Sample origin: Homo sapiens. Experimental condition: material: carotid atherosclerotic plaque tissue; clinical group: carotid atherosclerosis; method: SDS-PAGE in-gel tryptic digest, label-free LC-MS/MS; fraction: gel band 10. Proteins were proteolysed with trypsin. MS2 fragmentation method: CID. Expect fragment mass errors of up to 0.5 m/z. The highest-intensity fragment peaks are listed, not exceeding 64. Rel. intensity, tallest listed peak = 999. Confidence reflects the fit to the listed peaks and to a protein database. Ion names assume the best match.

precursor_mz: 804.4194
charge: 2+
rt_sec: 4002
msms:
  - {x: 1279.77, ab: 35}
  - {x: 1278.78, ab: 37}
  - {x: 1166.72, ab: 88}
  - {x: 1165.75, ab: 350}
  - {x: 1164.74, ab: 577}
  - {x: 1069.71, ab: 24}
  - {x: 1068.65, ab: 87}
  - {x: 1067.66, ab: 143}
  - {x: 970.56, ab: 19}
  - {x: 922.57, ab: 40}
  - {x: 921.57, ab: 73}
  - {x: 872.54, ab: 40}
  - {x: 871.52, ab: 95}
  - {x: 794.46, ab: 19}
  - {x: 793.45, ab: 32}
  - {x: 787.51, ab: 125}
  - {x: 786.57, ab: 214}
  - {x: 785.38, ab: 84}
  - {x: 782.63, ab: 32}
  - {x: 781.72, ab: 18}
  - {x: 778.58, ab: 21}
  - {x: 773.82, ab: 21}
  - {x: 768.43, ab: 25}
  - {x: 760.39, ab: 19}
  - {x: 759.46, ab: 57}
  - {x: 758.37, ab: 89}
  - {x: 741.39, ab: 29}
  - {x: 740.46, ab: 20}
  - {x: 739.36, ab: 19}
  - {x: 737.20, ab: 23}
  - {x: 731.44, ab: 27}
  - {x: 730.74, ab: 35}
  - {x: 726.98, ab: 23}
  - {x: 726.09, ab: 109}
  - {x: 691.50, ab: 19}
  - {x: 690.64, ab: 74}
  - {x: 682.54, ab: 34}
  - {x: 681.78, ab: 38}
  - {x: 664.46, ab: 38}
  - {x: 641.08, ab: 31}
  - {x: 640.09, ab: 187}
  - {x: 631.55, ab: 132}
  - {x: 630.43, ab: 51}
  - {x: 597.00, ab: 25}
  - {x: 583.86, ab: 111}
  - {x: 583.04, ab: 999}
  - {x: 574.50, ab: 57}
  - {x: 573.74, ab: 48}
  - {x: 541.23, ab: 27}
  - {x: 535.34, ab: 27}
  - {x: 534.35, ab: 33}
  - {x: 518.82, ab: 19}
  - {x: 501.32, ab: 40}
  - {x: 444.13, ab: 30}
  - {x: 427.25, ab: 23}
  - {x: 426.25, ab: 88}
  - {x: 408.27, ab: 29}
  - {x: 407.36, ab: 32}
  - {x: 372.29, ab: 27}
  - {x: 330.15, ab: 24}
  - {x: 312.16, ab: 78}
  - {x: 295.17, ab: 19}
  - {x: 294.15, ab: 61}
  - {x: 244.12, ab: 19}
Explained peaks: y10(2+) = 583.04 | y10 = 1164.74 | y10+i = 1165.75 | y11(2+) = 640.09 | y9 = 1067.66 | y13(2+) = 726.09 | y7 = 871.52 | y6 = 758.37 | b4-H2O = 426.25 | y9+i = 1068.65 | b3-H2O = 312.16 | y5 = 630.43 | y4 = 501.32 | y7+i = 872.54 | y11 = 1278.78 | y11+i = 1279.77 | y9(2+) = 534.35 | b4 = 444.13 | y6-NH3 = 741.39 | y3 = 372.29 | b5 = 541.23 | b3 = 330.15 | y6-H2O = 740.46 | y2 = 244.12 | y8 = 970.56
Candidates:
  (fo)-EATNPPVIQEEKPK (confidence 85%)
  other (confidence 15%)
Modifications: formylation on the N-terminus
Calculated monoisotopic mass: 1606.8203 Da
Precursor mass error: +2.5 ppm
Share of listed intensity explained: 64%
Backbone bonds with an ion: 11 of 13
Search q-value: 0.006
Species: Homo sapiens
Precursor neutral mass: 1606.824 Da
Residues the ladder does not order: A2-T3, P13-K14